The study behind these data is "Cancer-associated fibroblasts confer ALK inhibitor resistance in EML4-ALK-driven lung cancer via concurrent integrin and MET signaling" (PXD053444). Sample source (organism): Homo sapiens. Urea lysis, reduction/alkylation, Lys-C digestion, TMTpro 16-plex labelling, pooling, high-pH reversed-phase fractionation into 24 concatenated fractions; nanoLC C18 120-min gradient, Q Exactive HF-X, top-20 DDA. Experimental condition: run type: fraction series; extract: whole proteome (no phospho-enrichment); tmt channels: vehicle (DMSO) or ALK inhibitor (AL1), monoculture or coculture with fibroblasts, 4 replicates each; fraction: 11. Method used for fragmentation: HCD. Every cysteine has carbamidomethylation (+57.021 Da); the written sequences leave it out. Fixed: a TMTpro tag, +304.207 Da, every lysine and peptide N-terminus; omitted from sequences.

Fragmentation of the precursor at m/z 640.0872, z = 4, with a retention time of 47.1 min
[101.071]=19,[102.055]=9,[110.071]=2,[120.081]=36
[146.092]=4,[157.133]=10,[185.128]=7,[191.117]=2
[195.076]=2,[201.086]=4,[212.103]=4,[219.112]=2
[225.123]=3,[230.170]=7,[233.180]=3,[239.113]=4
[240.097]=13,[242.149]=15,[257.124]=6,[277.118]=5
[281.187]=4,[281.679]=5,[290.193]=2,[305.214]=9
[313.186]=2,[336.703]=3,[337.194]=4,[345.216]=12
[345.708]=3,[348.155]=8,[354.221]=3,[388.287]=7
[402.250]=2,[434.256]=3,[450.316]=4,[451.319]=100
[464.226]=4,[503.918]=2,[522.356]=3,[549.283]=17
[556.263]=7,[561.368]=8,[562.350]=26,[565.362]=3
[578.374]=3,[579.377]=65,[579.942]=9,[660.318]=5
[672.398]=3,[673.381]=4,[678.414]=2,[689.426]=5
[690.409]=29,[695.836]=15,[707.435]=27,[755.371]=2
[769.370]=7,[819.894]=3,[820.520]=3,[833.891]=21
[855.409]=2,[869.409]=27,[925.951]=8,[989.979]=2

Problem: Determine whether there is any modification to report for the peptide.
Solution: No.

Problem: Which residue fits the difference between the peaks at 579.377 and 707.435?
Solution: The spacing comes out at 128.058. That corresponds to glutamine (Q), residue mass 128.059.

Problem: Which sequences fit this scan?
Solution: EDGGFRHSEAFEALQQK 99%

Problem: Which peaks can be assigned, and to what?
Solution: 451.319: y1, 579.377: y2, 290.193: y2^2, 707.435: y3, 354.221: y3^2, 820.520: y4, 434.256: b1, 549.283: b2, 660.318: b9^2, 695.836: b10^2, 464.226: b10^3, 769.370: b11^2, 833.891: b12^2, 556.263: b12^3, 869.409: b13^2, 579.942: b13^3, 925.951: b14^2, 989.979: b15^2, 561.368: y2-H2O, 562.350: y2-NH3, 281.679: y2-NH3^2, 689.426: y3-H2O, 690.409: y3-NH3, 345.708: y3-NH3^2, 402.250: y4-NH3^2, 157.133: internal-AL-CO, 185.128: internal-AL, 191.117: internal-AF-CO, 201.086: internal-EA, 219.112: internal-AF, 242.149: internal-LQ, 257.124: internal-QQ, 277.118: internal-FE, 313.186: internal-ALQ, 348.155: internal-EAF, 101.071: Q immonium, 102.055: E immonium, 110.071: H immonium, 120.081: F immonium, 305.214: intact tag